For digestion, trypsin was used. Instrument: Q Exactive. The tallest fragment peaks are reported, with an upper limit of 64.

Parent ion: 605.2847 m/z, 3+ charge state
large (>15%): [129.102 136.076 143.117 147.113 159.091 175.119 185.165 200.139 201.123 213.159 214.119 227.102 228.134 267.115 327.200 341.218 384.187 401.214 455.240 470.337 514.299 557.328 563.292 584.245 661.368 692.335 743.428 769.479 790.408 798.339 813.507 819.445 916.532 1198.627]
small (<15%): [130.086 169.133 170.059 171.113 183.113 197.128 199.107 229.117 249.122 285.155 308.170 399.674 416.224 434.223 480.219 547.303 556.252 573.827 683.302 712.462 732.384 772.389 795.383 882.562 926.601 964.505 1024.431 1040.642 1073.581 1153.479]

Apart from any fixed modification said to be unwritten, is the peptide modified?
No reportable modification.

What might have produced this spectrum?
SPDHFVDPEEFLPER
Confidence: very strong, 99%
Next best: none found

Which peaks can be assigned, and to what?
ion	m/z
y1+	175.12
y3+	401.21
y4+	514.30
y5+	661.37
y6+	790.41
b5+	584.25
b7+	798.34
b7++	399.67
b9+	1024.43
b10+	1153.48
y3-NH3+	384.19
a5+	556.25

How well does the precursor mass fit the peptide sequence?
Using the theoretical m/z of 605.2846, one obtains an error of +0.2 ppm.

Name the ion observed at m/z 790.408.
You are looking at y6+ at m/z 790.408, which corresponds to the last 6 residues (EFLPER), charge 1+.